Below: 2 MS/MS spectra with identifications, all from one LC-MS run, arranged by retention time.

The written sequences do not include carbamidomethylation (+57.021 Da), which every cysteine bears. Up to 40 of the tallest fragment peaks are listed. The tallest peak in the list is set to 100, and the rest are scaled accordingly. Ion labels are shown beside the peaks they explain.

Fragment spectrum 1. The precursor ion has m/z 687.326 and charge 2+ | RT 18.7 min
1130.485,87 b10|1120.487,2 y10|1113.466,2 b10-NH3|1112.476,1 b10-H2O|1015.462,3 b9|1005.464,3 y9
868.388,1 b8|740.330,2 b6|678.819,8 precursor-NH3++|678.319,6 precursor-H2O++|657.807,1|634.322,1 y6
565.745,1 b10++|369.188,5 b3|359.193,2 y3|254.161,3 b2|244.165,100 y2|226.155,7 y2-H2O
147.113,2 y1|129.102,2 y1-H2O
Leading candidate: RPDNQEGAFDPK, 0.99

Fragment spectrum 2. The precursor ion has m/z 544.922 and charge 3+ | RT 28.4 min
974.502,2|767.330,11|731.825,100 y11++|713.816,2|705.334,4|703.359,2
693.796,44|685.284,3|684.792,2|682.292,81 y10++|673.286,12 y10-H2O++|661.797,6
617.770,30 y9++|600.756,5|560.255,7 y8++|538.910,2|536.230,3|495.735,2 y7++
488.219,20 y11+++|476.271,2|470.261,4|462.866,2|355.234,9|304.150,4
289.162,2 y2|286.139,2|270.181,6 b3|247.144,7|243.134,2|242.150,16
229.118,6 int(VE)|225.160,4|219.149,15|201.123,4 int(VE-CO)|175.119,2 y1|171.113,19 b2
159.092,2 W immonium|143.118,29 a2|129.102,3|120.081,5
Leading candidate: GLVEDEEWEKENR, 0.99

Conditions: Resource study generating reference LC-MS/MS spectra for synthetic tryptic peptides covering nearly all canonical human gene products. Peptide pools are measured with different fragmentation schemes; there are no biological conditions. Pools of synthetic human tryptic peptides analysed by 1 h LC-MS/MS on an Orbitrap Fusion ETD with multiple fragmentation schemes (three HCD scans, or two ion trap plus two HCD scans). Recorded for this sample: run type: standard. The spectra were recorded with HCD fragmentation. Source: synthetic peptides.